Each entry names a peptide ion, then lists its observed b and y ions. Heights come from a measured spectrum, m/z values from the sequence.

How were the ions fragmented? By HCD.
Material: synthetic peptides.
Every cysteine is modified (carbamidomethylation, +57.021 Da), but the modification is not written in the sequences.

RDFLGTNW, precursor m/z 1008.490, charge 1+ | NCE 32
272.135 -- 100 "b2"
419.204 -- 22 "b3"
690.357 -- 34 "b6"
804.400 -- 91 "b7"

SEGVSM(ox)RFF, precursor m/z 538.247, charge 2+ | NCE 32
166.086 -- 10 "y1"
217.082 -- 76 "b2"
274.103 -- 69 "b3"
313.155 -- 3 "y2"
352.165 -- 7 "y5^2+"
373.172 -- 5 "b4"
401.699 -- 2 "y6^2+"
430.210 -- 1 "y7^2+"
460.204 -- 1 "b5"
469.256 -- 10 "y3"
616.291 -- 12 "y4"
703.323 -- 100 "y5"
763.340 -- 2 "b7"
802.392 -- 11 "y6"
859.413 -- 78 "y7"
910.409 -- 2 "b8"
988.456 -- 2 "y8"

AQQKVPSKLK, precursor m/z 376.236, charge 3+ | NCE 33
147.113 -- 44 "y1"
200.103 -- 30 "b2"
260.197 -- 26 "y2"
286.692 -- 17 "y5^2+"
328.162 -- 21 "b3"
388.292 -- 12 "y3"
475.324 -- 27 "y4"
555.325 -- 11 "b5"
572.377 -- 100 "y5"
671.445 -- 12 "y6"

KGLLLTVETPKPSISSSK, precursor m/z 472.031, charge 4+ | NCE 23
147.113 -- 5 "y1"
204.608 -- 4 "y4^2+"
234.145 -- 3 "y2"
310.847 -- 3 "y9^3+"
313.715 -- 8 "b6^2+"
321.177 -- 5 "y3"
344.529 -- 3 "y10^3+"
353.193 -- 3 "y7^2+"
408.209 -- 17 "y4"
412.292 -- 35 "b4"
417.240 -- 3 "y8^2+"
420.566 -- 9 "y12^3+"
427.771 -- 3 "b8^2+"
454.249 -- 11 "y13^3+"
465.766 -- 29 "y9^2+"
478.295 -- 3 "b9^2+"
516.290 -- 53 "y10^2+"
521.293 -- 9 "y5"
525.376 -- 33 "b5"
580.812 -- 100 "y11^2+"
586.340 -- 8 "y17^3+"
608.325 -- 3 "y6"
626.424 -- 40 "b6"
630.346 -- 46 "y12^2+"
680.870 -- 38 "y13^2+"
682.911 -- 4 "b13^2+"
705.378 -- 11 "y7"
725.492 -- 12 "b7"
854.535 -- 4 "b8"

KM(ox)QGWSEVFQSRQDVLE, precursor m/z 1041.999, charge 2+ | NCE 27
148.060 -- 3 "y1"
276.138 -- 19 "b2"
404.196 -- 6 "b3"
461.218 -- 4 "b4"
619.287 -- 3 "b10^2+"
647.297 -- 15 "b5"
734.329 -- 5 "b6"
740.854 -- 4 "b12^2+"
759.400 -- 9 "y6"
804.883 -- 8 "b13^2+"
846.432 -- 24 "y7"
862.396 -- 60 "b14^2+"
863.372 -- 7 "b7"
904.434 -- 9 "y15^2+"
911.931 -- 57 "b15^2+"
962.440 -- 16 "b8"
968.473 -- 100 "b16^2+"
974.490 -- 22 "y8"
977.952 -- 17 "y16^2+"
1109.508 -- 9 "b9"
1121.559 -- 37 "y9"
1220.627 -- 19 "y10"
1237.567 -- 6 "b10"
1349.670 -- 8 "y11"
1436.702 -- 14 "y12"

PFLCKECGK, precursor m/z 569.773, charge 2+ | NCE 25
147.113 -- 8 "y1"
204.134 -- 8 "y2"
245.128 -- 72 "b2"
358.213 -- 20 "b3"
364.165 -- 16 "y3"
391.170 -- 2 "y6^2+"
447.712 -- 21 "y7^2+"
468.209 -- 2 "b7^2+"
493.208 -- 15 "y4"
496.720 -- 1 "b8^2+"
518.243 -- 9 "b4"
521.246 -- 61 "y8^2+"
621.302 -- 15 "y5"
646.338 -- 7 "b5"
775.381 -- 6 "b6"
781.333 -- 50 "y6"
894.417 -- 100 "y7"
935.411 -- 6 "b7"
992.433 -- 6 "b8"
1041.486 -- 28 "y8"

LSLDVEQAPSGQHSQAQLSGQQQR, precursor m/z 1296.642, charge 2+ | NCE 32
175.119 -- 48 "y1"
201.123 -- 28 "b2"
303.178 -- 26 "y2"
314.207 -- 4 "b3"
429.234 -- 84 "b4"
431.236 -- 37 "y3"
528.303 -- 30 "b5"
559.295 -- 16 "y4"
616.316 -- 62 "y5"
657.345 -- 26 "b6"
684.342 -- 10 "y12^2+"
703.348 -- 100 "y6"
725.352 -- 19 "b14^2+"
776.882 -- 6 "y14^2+"
785.404 -- 17 "b7"
816.432 -- 58 "y7"
820.398 -- 4 "y15^2+"
856.441 -- 35 "b8"
868.925 -- 59 "y16^2+"
904.443 -- 27 "y17^2+"
944.491 -- 45 "y8"
968.473 -- 4 "y18^2+"
1015.528 -- 52 "y9"
1032.994 -- 6 "y19^2+"
1082.528 -- 10 "y20^2+"
1143.587 -- 28 "y10"
1230.619 -- 66 "y11"
1362.665 -- 6 "b13"
1367.677 -- 47 "y12"
1449.697 -- 5 "b14"
1495.736 -- 8 "y13"
1552.757 -- 12 "y14"
1577.755 -- 4 "b15"
1639.790 -- 6 "y15"
1648.792 -- 5 "b16"
1736.842 -- 68 "y16"
1776.851 -- 4 "b17"

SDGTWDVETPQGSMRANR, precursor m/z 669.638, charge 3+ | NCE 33
175.119 -- 10 "y1"
203.066 -- 16 "b2"
260.088 -- 12 "b3"
360.199 -- 1 "y3"
361.135 -- 9 "b4"
396.201 -- 1 "y7^2+"
508.756 -- 27 "y9^2+"
559.280 -- 36 "y10^2+"
623.802 -- 60 "y11^2+"
662.242 -- 1 "b6"
673.336 -- 82 "y12^2+"
730.849 -- 100 "y13^2+"
791.394 -- 1 "y7"
823.889 -- 66 "y14^2+"
874.413 -- 5 "y15^2+"
902.923 -- 14 "y16^2+"
1016.505 -- 4 "y9"